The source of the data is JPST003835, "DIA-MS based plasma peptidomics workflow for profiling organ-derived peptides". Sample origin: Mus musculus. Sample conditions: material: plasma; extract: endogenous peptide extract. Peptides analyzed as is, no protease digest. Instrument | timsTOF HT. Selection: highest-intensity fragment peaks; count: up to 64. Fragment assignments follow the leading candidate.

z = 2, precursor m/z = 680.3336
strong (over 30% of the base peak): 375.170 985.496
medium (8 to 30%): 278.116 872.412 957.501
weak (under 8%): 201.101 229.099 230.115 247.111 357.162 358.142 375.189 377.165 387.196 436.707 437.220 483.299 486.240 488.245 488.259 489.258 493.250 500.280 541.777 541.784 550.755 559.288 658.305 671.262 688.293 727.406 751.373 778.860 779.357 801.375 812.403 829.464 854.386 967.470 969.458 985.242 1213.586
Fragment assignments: y2 at 278.116 | y3 at 375.170 | y4 at 488.259 | y5 at 559.288 | b6 at 688.293 | b7 at 801.375 | b8 at 872.412 | b8(2+) at 436.707 | b9 at 985.496 | b9(2+) at 493.250 | b10(2+) at 541.777 | b11 at 1213.586 | y3-H2O at 357.162 | y3-NH3 at 358.142 | b6-NH3 at 671.262 | b9-H2O at 967.470 | a9 at 957.501 | internal-PM at 229.099
Top hit: EESRADIAIPMQ
Conf.: secure
Alternatives: nothing close
Mods: none | Elemental formula: C56H94N16O21S | Calculated monoisotopic mass: 1358.6500 Da | Explained intensity: 87% | Bonds covered: 6 of 11 | Measured neutral mass: 1358.653 Da